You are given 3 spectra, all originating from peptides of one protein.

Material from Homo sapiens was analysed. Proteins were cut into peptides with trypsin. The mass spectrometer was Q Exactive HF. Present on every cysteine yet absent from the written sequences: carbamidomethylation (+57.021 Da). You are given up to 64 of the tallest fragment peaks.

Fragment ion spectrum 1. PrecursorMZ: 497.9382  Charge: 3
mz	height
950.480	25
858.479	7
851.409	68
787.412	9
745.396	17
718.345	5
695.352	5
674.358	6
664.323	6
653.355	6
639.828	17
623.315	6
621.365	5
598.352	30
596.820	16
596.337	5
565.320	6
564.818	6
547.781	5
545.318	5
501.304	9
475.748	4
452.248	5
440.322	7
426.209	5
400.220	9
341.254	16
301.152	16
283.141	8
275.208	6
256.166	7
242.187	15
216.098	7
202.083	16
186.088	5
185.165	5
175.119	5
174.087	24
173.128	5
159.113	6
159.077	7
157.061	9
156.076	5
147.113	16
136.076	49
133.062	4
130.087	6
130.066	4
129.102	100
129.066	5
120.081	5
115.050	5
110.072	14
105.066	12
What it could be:
  NSVIKVPMM(+15.99)NSKK (confidence 0.85)
  NSVIKVPM(+15.99)MNSKK (confidence 0.10)
Peak assignments (first sequence): 147.113 = y(1) +K, 275.208 = y(2) +K, 623.315 = y(5) +M(+15.99)NS, 851.409 = y(7) +PM, 426.209 = y(7)^2+, 950.480 = y(8) +V, 475.748 = y(8)^2+, 596.337 = y(10)^2+ +IK, 202.083 = b(2) +NS, 301.152 = b(3) +V, 129.102 = y(1)-H2O, 130.087 = y(1)-NH3, 787.412 = y(7)-CH4SO, 283.141 = b(3)-H2O, 174.087 = a(2), 341.254 = internal VIK, 440.322 = internal VIKV
Looks chimeric with: SQYEQLAEQNRK, 3+, precursor 498.58. Ions: 216.098 = b(2), 545.318 = y(4), 674.358 = y(5), 745.396 = y(6), 858.479 = y(7)

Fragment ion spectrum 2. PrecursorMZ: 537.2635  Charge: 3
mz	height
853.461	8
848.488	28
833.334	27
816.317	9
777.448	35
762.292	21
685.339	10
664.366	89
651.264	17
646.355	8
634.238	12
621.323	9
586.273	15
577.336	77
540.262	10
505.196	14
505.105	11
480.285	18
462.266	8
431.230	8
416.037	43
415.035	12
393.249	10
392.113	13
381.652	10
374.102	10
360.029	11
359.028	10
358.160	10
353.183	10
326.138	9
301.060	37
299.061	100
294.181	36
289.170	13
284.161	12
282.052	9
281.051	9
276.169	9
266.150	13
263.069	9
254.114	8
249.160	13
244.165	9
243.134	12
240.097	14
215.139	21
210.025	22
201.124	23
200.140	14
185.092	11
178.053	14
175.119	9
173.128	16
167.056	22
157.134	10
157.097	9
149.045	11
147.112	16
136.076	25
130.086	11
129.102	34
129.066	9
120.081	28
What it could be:
  LEDM(+15.99)EQALSPSVFK (confidence 0.99)
Peak assignments: 147.112 = y(1) +K, 294.181 = y(2) +F, 393.249 = y(3) +V, 480.285 = y(4) +S, 577.336 = y(5) +P, 289.170 = y(5)^2+, 664.366 = y(6) +S, 777.448 = y(7) +L, 848.488 = y(8) +A, 243.134 = b(2) +LE, 358.160 = b(3) +D, 505.196 = b(4) +M(+15.99), 634.238 = b(5) +E, 762.292 = b(6) +Q, 833.334 = b(7) +A, 129.102 = y(1)-H2O, 130.086 = y(1)-NH3, 276.169 = y(2)-H2O, 462.266 = y(4)-H2O, 646.355 = y(6)-H2O, 215.139 = a(2), 157.097 = internal SP-CO, 173.128 = internal LS-CO, 185.092 = internal SP, 201.124 = internal LS, 263.069 = internal DM(+15.99), 266.150 = internal PSV-H2O, 284.161 = internal PSV, 374.102 = internal EDM(+15.99)-H2O, 392.113 = internal EDM(+15.99), 431.230 = internal PSVF, 120.081 = imm F

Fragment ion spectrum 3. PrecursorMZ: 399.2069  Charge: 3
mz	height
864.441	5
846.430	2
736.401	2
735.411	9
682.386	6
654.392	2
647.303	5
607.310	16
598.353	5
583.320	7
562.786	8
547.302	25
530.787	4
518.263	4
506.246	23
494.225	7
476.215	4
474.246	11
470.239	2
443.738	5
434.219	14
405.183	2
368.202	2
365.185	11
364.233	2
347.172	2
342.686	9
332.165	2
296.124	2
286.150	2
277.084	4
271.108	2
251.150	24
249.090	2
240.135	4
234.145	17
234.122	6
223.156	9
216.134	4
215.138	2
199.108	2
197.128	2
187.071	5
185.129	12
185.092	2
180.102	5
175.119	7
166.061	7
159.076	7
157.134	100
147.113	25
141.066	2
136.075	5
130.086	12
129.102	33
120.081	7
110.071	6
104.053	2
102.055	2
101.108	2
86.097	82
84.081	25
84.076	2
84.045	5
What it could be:
  AIM(+15.99)EKLEMSK (confidence 0.99)
Peak assignments: 147.113 = y(1) +K, 234.145 = y(2) +S, 365.185 = y(3) +M, 494.225 = y(4) +E, 607.310 = y(5) +L, 735.411 = y(6) +K, 368.202 = y(6)^2+, 864.441 = y(7) +E, 506.246 = y(8)^2+ +M(+15.99), 562.786 = y(9)^2+ +I, 185.129 = b(2) +AI, 332.165 = b(3) +M(+15.99), 129.102 = y(1)-H2O, 130.086 = y(1)-NH3, 216.134 = y(2)-H2O, 347.172 = y(3)-H2O, 476.215 = y(4)-H2O, 846.430 = y(7)-H2O, 474.246 = y(8)-CH4SO^2+, 530.787 = y(9)-CH4SO^2+, 286.150 = b(5)-H2O^2+, 342.686 = b(6)-H2O^2+, 157.134 = a(2), 249.090 = internal M(+15.99)E-CO, 277.084 = internal M(+15.99)E, 405.183 = internal M(+15.99)EK, 518.263 = internal IM(+15.99)EK, 84.045 = imm E-H2O, 84.081 = imm K-NH3, 86.097 = imm L/I, 101.108 = imm K, 102.055 = imm E, 104.053 = imm M

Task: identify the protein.
Plasma protease C1 inhibitor (SERPING1, P05155).

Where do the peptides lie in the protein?
NSVIKVPMMNSKK (317-329), LEDMEQALSPSVFK (367-380), AIMEKLEMSK (381-390).

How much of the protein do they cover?
Coverage by residue: 37 of 500 (7%).